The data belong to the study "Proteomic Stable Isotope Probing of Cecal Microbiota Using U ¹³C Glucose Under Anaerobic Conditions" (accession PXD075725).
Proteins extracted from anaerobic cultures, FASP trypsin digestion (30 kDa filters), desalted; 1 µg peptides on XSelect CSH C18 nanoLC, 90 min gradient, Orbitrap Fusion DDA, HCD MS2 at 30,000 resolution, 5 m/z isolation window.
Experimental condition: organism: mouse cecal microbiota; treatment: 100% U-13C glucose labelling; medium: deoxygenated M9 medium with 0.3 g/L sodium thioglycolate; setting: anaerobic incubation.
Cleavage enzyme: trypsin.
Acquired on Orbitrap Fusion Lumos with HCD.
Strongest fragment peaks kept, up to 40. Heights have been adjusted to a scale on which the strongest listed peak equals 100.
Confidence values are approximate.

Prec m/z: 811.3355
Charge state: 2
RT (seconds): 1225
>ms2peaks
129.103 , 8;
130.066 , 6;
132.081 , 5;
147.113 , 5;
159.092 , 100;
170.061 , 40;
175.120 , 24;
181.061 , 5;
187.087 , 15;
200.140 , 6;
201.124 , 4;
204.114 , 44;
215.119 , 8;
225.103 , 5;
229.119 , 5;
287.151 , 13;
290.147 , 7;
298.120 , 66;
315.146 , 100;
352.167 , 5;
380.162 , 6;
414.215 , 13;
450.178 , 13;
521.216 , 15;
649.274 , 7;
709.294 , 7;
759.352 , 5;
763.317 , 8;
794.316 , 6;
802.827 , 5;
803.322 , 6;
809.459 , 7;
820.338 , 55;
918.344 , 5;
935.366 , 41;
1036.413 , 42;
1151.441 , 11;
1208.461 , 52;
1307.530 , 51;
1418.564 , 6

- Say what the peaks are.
  175.120 -> y1 +R, 290.147 -> y2 +D, 450.178 -> y3 +C[Carbamidomethyl], 521.216 -> y4 +A, 649.274 -> y5 +Q, 763.317 -> y6 +N, 820.338 -> y7 +G, 935.366 -> y8 +N[Deamidated], 1036.413 -> y9 +T, 1151.441 -> y10 +D, 1208.461 -> y11 +G, 1307.530 -> y12 +V, 315.146 -> b2 +WQ, 414.215 -> b3 +V, 918.344 -> y8-NH3, 1418.564 -> y13-NH3, 709.294 -> y13-H2O²⁺, 298.120 -> b2-NH3, 287.151 -> a2, 802.827 -> precursor-NH3²⁺, 159.092 -> imm. W, 803.322 -> precursor-NH3²⁺ iso1

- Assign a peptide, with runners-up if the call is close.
  WQVGDTN[Deamidated]GNQAC[Carbamidomethyl]DR
Confidence in the match: almost certain, 99%

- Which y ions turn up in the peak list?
  y1, y2, y3, y4, y5, y6, y7, y8, y9, y10, y11 and y12.

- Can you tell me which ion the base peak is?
  The peak at m/z 159.092 belongs to imm. W, i.e. the immonium ion of tryptophan.

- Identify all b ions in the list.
  b2 and b3.

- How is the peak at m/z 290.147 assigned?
  m/z: 290.147 | Ion: y2 | Description: the last 2 residues (DR), charge 1+